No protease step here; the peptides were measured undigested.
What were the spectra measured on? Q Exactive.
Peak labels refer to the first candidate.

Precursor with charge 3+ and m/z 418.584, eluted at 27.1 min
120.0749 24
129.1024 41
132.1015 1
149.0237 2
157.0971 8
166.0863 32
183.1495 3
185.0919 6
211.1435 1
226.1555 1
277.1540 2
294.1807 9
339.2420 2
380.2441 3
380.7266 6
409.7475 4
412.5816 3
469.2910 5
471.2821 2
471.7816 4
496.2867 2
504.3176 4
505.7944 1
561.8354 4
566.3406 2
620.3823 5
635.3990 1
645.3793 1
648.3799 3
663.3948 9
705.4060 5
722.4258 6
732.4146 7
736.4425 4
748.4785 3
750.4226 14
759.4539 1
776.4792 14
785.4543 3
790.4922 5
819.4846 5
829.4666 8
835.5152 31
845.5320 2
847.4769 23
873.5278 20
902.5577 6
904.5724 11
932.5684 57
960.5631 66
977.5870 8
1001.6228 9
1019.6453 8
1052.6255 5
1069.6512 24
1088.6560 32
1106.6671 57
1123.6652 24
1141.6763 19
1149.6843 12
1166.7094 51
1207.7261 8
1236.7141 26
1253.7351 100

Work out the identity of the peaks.
y1+ +F = 166.09 | y2+ +K = 294.18 | y4+ +PI = 504.32 | y7+ +PPS = 785.45 | y8++ +R = 471.28 | y9+ +K = 1069.65 | y10+ +P = 1166.71 | b2+ +SP = 185.09 | b3++ +K = 157.10 | b4+ +R = 469.29 | b5+ +P = 566.34 | b6+ +P = 663.39 | b7+ +S = 750.42 | b8+ +P = 847.48 | b9+ +I = 960.56 | b10+ +K = 1088.66 | y2-NH3+ = 277.15 | y9-NH3+ = 1052.63 | y10-NH3+ = 1149.68 | b6-H2O+ = 645.38 | b7-H2O+ = 732.41 | b8-H2O+ = 829.47 | b9-H2O++ = 471.78 | a6+ = 635.40 | a7+ = 722.43 | a8+ = 819.48 | a9+ = 932.57 | precursor-H2O+++ = 412.58 | precursor+ = 1253.74

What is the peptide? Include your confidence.
SPKRPPSPIKF [near certain, 99%]

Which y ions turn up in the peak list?
y1, y2, y4, y7, y8, y9 and y10.

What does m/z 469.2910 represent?
The peak at m/z 469.2910 belongs to b4+, i.e. the first 4 residues (SPKR), charge 1+.

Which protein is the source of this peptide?
Ubiquitin-like modifier-activating enzyme 6 (UBA6, A0AVT1), residues 737 to 747.